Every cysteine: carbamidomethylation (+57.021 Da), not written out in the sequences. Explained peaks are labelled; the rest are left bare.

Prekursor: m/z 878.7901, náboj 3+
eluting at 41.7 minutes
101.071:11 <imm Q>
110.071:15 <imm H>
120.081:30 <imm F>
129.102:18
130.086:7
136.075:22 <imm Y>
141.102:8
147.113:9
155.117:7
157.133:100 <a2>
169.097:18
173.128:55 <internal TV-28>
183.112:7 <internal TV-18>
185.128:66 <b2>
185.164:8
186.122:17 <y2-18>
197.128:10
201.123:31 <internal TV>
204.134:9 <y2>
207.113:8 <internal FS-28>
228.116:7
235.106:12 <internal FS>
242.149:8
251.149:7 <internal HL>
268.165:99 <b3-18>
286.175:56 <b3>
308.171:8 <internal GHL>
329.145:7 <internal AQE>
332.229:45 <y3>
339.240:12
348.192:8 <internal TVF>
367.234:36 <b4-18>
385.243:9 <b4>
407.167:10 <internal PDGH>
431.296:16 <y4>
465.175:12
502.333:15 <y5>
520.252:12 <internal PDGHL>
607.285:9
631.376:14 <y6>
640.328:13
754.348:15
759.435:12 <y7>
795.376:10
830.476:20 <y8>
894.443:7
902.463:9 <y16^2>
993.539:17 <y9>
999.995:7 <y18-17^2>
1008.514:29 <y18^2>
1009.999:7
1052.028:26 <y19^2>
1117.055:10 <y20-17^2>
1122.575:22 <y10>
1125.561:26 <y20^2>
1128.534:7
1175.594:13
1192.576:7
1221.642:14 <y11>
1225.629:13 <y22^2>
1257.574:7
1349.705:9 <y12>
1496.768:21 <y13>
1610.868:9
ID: AITVFSPDGHLFQVEYAQEAVKKG
How sure: near certain, 99%
Mods: none
Molecular formula: C121H184N30O36
Precursor mass error: -0.2 ppm
Explained intensity: 81%
Observed mass: 2633.348 Da
Residues the ladder does not order: A1-I2, P7-D8, G9-L11, K23-G24

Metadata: Sample source (organism): Homo sapiens. Conditions of this sample: run type: fraction series; strain: HCCLM3; material: cells; health: hepatocellular carcinoma; method: Q Exactive, data-dependent LC-MS/MS. MS/MS fragmentation: HCD.